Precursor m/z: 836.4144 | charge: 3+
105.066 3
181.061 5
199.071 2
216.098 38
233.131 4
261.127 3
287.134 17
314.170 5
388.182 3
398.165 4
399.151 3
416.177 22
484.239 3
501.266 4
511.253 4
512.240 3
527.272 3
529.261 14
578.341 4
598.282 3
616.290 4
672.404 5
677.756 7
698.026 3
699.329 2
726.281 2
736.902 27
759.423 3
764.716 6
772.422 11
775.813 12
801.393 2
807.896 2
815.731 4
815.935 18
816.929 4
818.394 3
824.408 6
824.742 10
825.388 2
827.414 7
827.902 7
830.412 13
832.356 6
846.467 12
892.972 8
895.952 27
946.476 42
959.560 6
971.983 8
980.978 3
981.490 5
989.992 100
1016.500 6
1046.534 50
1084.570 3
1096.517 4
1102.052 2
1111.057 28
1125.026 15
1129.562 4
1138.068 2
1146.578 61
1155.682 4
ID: SQAELSTC(cam)SAPQTQRIFQEAVR
Assignment confidence: 90%
Also possible: none in contention
Molecular formula: C104H171N33O37S
Precursor mass error: -0.8 ppm
Share of listed intensity explained: 73%
Bonds covered: 9 of 21
Assignments: 199.071 b_2-NH3, 216.098 b_2, 287.134 b_3, 314.170 internal-AEL, 388.182 a_4, 398.165 b_4-H2O, 399.151 b_4-NH3, 416.177 b_4, 501.266 a_5, 511.253 b_5-H2O, 512.240 b_5-NH3, 529.261 b_5, 598.282 b_6-H2O, 616.290 b_6, 699.329 b_7-H2O, 736.902 y_12++, 764.716 y_20+++, 772.422 y_13++, 815.935 y_14++, 830.412 p-H2O+++, 895.952 y_15++, 946.476 y_16++, 980.978 y_17-H2O++, 989.992 y_17++, 1046.534 y_18++, 1102.052 y_19-H2O++, 1111.057 y_19++, 1138.068 y_20-NH3++, 1146.578 y_20++

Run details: Conditions of this sample: run type: standard. The peptide ions were fragmented by HCD. Sample: chemically synthesised peptides.